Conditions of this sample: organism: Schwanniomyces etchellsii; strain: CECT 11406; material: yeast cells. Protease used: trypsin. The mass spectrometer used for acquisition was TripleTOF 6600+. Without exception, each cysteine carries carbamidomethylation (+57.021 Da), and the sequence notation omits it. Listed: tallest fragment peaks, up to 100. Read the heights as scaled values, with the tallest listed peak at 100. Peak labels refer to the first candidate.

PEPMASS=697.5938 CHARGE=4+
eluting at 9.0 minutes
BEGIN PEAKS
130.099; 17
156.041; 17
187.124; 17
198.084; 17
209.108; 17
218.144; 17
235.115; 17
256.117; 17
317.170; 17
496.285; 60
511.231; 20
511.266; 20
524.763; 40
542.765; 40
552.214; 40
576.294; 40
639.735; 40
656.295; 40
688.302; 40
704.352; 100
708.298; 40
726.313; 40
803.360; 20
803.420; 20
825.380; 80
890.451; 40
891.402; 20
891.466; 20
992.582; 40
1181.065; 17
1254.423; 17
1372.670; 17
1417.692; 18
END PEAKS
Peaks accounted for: 576.294: y5; 704.352: y7; 708.298: b8-H2O; 726.313: b8; 803.420: y8; 825.380: b9; 890.451: y9
Suggested sequence: SGHTNASAVAGSTKPATSGSQSVGALDNSK 60%; else none of these 40%
Observed mass: 2786.346 Da